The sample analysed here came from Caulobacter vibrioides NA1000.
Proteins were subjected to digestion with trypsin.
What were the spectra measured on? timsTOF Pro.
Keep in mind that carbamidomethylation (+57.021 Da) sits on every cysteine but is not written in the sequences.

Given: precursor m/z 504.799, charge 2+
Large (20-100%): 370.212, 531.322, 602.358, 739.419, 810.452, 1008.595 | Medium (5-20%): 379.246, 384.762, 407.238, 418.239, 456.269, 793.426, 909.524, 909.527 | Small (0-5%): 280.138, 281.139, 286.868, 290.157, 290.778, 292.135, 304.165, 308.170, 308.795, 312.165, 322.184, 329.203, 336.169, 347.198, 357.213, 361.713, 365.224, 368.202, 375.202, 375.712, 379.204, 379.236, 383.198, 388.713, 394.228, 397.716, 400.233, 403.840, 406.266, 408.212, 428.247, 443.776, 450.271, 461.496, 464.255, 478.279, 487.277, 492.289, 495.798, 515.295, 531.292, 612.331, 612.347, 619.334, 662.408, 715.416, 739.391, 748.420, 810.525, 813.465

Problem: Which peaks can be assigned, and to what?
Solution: {"y3 +TAR": 347.198, "y4 +A": 418.239, "y5 +L": 531.322, "y6 +A": 602.358, "y7 +H": 739.419, "y7(2+)": 370.212, "y8 +A": 810.452, "y9 +V": 909.527, "b4": 407.238, "b5 +A": 478.279, "y4-H2O": 400.233, "y8-NH3": 793.426, "a4": 379.246, "precursor-H2O(2+)": 495.798, "precursor": 1008.595, "AHA internal": 280.138, "VAH internal": 308.170, "HAL internal": 322.184, "ALAT internal": 357.213}

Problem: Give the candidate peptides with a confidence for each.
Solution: VVAHALATAR - 99%

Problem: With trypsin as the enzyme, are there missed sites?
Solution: Missed cleavages: none.

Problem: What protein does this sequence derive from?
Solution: Delta 3,5-delta2,4-dienoyl-CoA isomerase (CCNA_00358, A0A0H3C541), residues 207 to 216.

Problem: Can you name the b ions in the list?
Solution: b4 and b5.

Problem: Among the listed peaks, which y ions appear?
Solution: y3, y4, y5, y6, y7, y8 and y9.